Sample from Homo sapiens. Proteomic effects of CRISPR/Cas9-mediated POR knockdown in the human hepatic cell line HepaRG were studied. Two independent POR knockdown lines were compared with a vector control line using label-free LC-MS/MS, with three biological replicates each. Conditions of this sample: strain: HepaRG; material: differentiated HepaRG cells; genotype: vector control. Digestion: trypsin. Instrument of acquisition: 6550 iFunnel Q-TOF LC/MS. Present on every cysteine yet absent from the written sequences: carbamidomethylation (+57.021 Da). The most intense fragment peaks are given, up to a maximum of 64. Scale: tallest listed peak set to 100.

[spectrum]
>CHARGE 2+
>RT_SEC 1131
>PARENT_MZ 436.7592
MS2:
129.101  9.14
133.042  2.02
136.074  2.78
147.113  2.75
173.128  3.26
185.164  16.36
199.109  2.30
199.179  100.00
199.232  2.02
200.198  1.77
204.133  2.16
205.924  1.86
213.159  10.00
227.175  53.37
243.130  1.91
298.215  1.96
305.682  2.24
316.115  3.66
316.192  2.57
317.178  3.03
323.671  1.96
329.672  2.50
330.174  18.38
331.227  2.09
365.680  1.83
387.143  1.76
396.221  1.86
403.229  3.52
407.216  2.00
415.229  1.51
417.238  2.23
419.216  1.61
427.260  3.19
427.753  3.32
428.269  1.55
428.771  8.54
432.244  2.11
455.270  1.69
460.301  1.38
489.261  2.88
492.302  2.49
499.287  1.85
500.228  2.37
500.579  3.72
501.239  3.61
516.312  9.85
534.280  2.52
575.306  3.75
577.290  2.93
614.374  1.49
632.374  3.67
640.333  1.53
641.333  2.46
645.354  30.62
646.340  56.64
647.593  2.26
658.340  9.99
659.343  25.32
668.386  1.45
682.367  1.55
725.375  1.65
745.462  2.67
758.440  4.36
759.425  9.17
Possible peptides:
1. ILADEALK, 0.60
Fragment ions: y1-H2O = 129.101, y1 = 147.113, a2 = 199.179, b2 = 227.175, b3 = 298.215, int(ADE) = 316.115, y6 2+ = 323.671, precursor-H2O 2+ = 427.753, y5 = 575.306, y6 = 646.340, y7 = 759.425